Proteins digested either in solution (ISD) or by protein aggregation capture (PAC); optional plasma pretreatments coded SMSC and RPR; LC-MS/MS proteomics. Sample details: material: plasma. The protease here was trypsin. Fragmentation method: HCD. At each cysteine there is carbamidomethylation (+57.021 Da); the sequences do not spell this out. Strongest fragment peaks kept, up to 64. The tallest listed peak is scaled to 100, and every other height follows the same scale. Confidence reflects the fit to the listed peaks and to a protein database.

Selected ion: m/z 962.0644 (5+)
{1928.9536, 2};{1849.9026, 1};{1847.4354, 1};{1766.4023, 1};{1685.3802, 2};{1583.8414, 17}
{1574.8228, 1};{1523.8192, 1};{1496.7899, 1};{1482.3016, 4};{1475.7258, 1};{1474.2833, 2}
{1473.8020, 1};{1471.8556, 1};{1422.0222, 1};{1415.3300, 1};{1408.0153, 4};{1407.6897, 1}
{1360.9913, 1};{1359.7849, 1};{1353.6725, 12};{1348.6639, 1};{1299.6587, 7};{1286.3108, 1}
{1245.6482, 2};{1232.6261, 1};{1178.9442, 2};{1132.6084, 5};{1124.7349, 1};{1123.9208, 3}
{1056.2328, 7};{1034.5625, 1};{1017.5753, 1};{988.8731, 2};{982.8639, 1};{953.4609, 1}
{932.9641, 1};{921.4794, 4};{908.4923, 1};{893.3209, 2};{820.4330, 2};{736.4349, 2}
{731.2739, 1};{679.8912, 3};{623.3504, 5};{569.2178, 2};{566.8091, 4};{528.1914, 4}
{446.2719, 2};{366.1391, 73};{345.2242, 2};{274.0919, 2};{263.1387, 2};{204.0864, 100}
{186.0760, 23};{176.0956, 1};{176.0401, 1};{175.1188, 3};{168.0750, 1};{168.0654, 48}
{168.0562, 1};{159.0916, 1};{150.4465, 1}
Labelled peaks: y1 at 175.1188; y3 at 345.2242; y4 at 446.2719; y7 at 820.4330; y8 at 921.4794; y9 at 1034.5625; b9 at 1017.5753; b10 at 1132.6084; b10²⁺ at 566.8091; b11²⁺ at 623.3504; b12²⁺ at 679.8912; b13 at 1471.8556; b13²⁺ at 736.4349; b17²⁺ at 908.4923; y14-NH3 at 1475.7258; HexNAc-2H2O oxonium at 168.0654; HexNAc-H2O oxonium at 186.0760; HexNAc oxonium at 204.0864; NeuAc-H2O oxonium at 274.0919; HexHexNAc oxonium at 366.1391; Hex2HexNAc oxonium at 528.1914; Y1³⁺ at 1056.2328; Y2³⁺ at 1123.9208; Y0²⁺ at 1482.3016; Y1²⁺ at 1583.8414; Y2²⁺ at 1685.3802; Y3²⁺ at 1766.4023; Y4²⁺ at 1847.4354
Top hit: LSLHRPALEDLLLGSEANLTCTLTGLR carrying about 1841 Da of N-glycan of unsettled composition, taking the precursor as the M+2 isotope peak, 90%